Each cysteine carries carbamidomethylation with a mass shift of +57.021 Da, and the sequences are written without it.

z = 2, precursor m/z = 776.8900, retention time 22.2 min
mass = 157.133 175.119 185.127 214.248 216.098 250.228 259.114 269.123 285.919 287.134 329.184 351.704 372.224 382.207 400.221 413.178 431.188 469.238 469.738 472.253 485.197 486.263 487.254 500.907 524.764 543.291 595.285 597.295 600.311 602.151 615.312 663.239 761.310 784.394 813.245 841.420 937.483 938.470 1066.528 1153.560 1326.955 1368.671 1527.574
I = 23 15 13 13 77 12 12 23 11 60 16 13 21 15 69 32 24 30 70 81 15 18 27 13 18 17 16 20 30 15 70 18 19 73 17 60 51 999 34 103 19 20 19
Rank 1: ALSGASQPGPSGAPAQ[Deamidated]R (prob. 99%)
PTMs: deamidation on Q16
Elemental formula: C64H105N21O24
Matched intensity: 84%
Bond coverage: 11 of 16
Protein match: Reticulophagy regulator 3 (RETREG3, Q86VR2)
Precursor neutral mass: 1551.765 Da
Order not shown by the fragments: A1-L2, S3-G4, P10-S11, P14-Q16
What each peak is:
a2: 157.13
y1: 175.12
b2: 185.13
internal SQ: 216.10
y2-NH3: 287.13
b4: 329.18
a5: 372.22
b5-H2O: 382.21
b5: 400.22
b6-H2O: 469.24
y10^2: 469.74
y4: 472.25
b6: 487.25
y11-H2O^2: 524.76
y5: 543.29
b7-H2O: 597.30
y6: 600.31
b7: 615.31
y8: 784.39
y9: 841.42
y10: 938.47
y11: 1066.53
y12: 1153.56
y15: 1368.67

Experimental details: The sample under study is from Homo sapiens. Fragmentation: HCD.